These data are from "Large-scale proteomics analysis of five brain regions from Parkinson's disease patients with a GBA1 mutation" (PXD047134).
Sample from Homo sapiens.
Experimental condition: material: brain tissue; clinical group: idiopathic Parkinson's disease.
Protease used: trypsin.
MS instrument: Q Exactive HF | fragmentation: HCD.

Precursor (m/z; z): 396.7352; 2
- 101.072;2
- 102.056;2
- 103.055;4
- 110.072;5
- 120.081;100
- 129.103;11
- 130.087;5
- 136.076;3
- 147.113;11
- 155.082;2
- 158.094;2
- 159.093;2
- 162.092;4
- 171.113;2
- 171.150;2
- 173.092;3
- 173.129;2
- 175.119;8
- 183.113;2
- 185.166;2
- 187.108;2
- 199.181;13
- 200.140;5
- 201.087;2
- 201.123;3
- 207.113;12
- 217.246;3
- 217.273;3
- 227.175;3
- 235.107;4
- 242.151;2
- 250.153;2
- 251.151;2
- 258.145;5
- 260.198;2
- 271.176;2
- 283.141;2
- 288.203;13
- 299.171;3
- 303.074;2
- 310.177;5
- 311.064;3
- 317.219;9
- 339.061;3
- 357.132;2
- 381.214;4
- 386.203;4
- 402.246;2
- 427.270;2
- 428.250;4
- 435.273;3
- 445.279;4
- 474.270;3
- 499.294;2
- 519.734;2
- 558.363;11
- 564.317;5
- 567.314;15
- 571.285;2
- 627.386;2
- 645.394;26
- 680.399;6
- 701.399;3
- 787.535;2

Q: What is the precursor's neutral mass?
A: Neutral mass: 791.456 Da; formula: (m/z − 1.00728) × 2.

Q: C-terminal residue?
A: K, that is, lysine.

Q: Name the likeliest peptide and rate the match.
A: {"FSLQGLK": "near certain, 99%"}

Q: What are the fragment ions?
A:
101.072 imm(Q)
120.081 imm(F)
129.103 y1-H2O
130.087 y1-NH3
147.113 y1
171.113 GL internal
173.129 SL-CO internal
183.113 SL-H2O internal
201.123 SL internal
207.113 a2
235.107 b2
242.151 LQ internal
260.198 y2
299.171 LQG internal
317.219 y3
386.203 SLQG internal
427.270 y4-H2O
428.250 y4-NH3
445.279 y4
558.363 y5
627.386 y6-H2O
645.394 y6

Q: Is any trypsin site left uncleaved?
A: Zero missed sites.

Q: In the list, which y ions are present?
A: y1, y2, y3, y4, y5 and y6.

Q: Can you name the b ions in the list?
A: b2.

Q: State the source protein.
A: SH2 domain-containing protein 5 (SH2D5, Q6ZV89), residues 68 to 74.